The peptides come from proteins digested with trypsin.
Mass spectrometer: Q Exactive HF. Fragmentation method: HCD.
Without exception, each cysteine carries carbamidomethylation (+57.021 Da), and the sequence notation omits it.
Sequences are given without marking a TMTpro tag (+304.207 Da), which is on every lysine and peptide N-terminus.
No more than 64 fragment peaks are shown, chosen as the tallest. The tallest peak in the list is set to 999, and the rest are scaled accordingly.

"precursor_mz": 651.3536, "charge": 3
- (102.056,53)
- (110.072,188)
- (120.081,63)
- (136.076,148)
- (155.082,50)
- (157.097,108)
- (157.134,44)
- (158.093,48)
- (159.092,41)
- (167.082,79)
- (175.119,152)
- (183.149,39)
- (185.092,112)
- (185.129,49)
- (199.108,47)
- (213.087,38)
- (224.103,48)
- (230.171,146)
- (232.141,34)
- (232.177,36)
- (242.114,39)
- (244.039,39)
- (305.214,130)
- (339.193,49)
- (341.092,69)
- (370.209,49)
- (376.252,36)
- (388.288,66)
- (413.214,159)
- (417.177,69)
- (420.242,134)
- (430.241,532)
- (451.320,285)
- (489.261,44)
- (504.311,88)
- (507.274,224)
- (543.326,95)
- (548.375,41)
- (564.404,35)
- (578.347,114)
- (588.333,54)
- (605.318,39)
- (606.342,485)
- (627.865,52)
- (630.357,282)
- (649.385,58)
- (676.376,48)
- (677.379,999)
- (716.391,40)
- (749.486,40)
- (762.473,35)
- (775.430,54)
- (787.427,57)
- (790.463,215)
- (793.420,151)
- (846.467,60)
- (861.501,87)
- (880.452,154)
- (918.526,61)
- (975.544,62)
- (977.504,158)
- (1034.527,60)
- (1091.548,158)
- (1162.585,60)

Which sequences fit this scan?
  DSVALAGGPSYSIPTGR | 99%

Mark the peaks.
  136.076 imm. Y
  155.082 internal GP
  157.097 internal PS-CO
  157.134 internal AL-CO
  158.093 y1-NH3
  167.082 internal PS-H2O
  175.119 y1
  185.092 internal PS
  185.129 internal AL
  199.108 internal PT
  224.103 internal GPS-H2O
  232.141 y2
  242.114 internal GPS
  305.214 cleaved tag
  413.214 y4-NH3
  420.242 b1
  430.241 y4
  489.261 y9(2+)
  507.274 b2
  543.326 y5
  578.347 a3
  588.333 b3-H2O
  606.342 b3
  630.357 y6
  649.385 a4
  677.379 b4
  762.473 a5
  790.463 b5
  793.420 y7
  861.501 b6
  880.452 y8
  918.526 b7
  975.544 b8
  977.504 y9
  1034.527 y10
  1091.548 y11
  1162.585 y12
Probable co-eluting peptide: AQPDAIAHASAEIISR [z=3] - b2 504.311, b4 716.391, y7 775.430, b5 787.427, y8 846.467